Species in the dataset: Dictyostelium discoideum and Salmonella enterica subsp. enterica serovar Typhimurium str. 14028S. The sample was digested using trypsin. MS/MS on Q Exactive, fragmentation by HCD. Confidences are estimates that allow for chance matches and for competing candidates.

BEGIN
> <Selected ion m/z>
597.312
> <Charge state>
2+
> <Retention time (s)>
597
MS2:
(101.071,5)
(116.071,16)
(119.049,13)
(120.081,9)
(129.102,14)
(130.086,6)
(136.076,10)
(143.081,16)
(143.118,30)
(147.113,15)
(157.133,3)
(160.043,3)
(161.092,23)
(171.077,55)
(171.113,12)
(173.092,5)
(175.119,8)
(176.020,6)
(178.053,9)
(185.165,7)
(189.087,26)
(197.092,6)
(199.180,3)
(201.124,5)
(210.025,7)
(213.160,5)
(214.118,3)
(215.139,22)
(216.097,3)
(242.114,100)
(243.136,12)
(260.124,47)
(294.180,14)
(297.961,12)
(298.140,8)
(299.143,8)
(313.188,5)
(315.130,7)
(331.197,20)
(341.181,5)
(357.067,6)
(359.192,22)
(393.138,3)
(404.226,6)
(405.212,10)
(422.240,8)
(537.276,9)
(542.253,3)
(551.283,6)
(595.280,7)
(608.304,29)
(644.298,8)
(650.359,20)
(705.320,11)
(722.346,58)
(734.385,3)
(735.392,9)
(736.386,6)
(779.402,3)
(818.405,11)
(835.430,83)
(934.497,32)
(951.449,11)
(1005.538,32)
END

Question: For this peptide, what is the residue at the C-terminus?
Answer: Lysine (K).

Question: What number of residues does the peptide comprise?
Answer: It contains 11 residues.

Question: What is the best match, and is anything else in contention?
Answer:
1. STAVLNGEQFK, probability 0.99

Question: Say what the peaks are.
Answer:
y1: 147.11
y2: 294.18
y3: 422.24
y4: 551.28
y5: 608.30
y6: 722.35
y7: 835.43
y8: 934.50
y9: 1005.54
b2: 189.09
b3: 260.12
b4: 359.19
y1-H2O: 129.10
y1-NH3: 130.09
y3-NH3: 405.21
y6-NH3: 705.32
y7-NH3: 818.41
b2-H2O: 171.08
b3-H2O: 242.11
b4-H2O: 341.18
a2: 161.09
a4: 331.20
internal-AV-CO: 143.12
internal-AV: 171.11
internal-TA: 173.09
internal-VL-CO: 185.17
internal-VL: 213.16
internal-GEQ: 315.13
imm. Q: 101.07
imm. F: 120.08

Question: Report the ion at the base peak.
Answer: The annotation at m/z 242.114 is b3-H2O, which stands for the first 3 residues (STA), charge 1+ after loss of water.